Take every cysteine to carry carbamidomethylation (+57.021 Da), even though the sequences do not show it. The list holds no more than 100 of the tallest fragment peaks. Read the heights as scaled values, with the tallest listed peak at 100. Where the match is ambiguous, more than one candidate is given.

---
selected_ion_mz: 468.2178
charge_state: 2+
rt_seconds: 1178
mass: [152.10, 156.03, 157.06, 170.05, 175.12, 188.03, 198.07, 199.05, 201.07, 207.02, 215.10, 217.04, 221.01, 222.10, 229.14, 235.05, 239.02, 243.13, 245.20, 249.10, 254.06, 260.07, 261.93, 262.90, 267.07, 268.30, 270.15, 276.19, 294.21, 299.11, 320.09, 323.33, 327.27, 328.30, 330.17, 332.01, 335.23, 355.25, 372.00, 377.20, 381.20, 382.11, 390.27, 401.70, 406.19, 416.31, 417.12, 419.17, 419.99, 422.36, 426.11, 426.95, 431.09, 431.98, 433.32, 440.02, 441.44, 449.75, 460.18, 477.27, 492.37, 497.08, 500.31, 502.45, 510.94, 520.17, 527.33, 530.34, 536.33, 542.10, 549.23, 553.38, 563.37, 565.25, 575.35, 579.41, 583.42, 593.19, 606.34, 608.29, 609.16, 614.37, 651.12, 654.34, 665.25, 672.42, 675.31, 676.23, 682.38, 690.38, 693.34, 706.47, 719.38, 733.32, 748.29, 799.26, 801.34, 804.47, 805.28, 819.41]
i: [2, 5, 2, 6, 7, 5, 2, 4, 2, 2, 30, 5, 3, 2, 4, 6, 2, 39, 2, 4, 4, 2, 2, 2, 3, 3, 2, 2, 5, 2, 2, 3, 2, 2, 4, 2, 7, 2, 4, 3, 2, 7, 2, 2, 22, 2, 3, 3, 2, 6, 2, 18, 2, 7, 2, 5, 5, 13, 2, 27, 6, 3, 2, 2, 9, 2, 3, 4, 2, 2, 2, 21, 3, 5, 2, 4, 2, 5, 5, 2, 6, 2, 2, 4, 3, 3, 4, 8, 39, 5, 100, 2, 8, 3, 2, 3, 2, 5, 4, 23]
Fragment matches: 693.34 is y6, 243.13 is b2, 215.10 is a2, 477.27 is y4, 406.19 is y3, 335.23 is y2, 175.12 is y1, 606.34 is y5, 675.31 is y6-H2O, 530.34 is b5, 330.17 is b3
Possible peptides:
* LESEAACR, 99%
Bond coverage: 6 of 7
From protein: Obg-like ATPase 1 (CGC20_32200, A0A3S7X112)
Residues the ladder does not order: L1-E2

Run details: organism=Leishmania donovani. Conditions of this sample: strain: HU3; material: promastigote cells; time: mid-logarithmic growth phase; medium: RPMI with 10% fetal bovine serum and hemin. The enzyme used for digestion was trypsin. The peptides were measured on LTQ Orbitrap Velos. Fragments were measured at unit resolution, so match them within 0.5 m/z.